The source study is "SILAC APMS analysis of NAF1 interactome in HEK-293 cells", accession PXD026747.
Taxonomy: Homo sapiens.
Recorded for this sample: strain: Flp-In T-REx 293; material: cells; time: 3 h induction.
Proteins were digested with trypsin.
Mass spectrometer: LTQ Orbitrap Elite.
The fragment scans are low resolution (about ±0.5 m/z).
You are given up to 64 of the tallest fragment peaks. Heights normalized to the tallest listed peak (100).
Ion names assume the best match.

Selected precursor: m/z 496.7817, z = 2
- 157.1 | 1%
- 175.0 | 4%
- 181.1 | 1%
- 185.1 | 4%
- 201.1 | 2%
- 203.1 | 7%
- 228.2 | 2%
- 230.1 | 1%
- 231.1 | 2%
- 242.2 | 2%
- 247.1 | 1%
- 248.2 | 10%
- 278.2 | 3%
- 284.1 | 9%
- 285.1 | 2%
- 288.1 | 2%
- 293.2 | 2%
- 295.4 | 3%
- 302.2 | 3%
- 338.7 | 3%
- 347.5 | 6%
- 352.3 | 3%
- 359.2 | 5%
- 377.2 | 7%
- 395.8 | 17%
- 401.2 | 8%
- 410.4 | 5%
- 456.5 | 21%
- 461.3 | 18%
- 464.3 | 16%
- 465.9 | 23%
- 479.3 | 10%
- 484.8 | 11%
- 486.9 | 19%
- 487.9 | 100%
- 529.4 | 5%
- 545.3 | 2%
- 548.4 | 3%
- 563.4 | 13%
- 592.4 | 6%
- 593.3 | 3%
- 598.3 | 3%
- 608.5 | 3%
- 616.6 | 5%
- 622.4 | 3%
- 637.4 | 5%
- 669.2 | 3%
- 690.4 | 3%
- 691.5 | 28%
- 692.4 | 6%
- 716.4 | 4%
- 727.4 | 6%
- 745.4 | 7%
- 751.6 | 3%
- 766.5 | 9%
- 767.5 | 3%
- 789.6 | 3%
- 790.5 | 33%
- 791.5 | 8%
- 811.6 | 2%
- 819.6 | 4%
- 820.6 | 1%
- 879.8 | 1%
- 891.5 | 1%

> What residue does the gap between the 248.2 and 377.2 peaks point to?
The gap is 129.0, which matches glutamate (E), residue mass 129.0.

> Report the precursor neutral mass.
It comes to 991.549 Da, via (m/z − 1.00728) × 2.

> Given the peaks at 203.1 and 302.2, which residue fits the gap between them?
A difference of 99.1 is observed; it matches valine (V), residue mass 99.1.

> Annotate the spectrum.
248.2 [y2 +PK(+4)], 377.2 [y3 +E], 464.3 [y4 +S], 563.4 [y5 +V], 691.5 [y6 +Q], 790.5 [y7 +V], 395.8 [y7^2+], 203.1 [b2 +TT], 302.2 [b3 +V], 529.4 [b5 +QV], 745.4 [b7 +SE], 359.2 [y3-H2O], 545.3 [y5-H2O], 185.1 [b2-H2O], 284.1 [b3-H2O], 598.3 [b6-H2O], 727.4 [b7-H2O], 175.0 [a2], 487.9 [prec-H2O^2+], 692.4 [y6 isotope], 791.5 [y7 isotope]

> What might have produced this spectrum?
TTVQVSEPK(+4)
Assignment confidence: 99%

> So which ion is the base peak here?
The peak at m/z 487.9 is assigned to prec-H2O^2+, which represents the whole peptide after loss of water.

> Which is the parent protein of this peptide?
Protein SHQ1 homolog (SHQ1, Q6PI26), residues 548 to 556.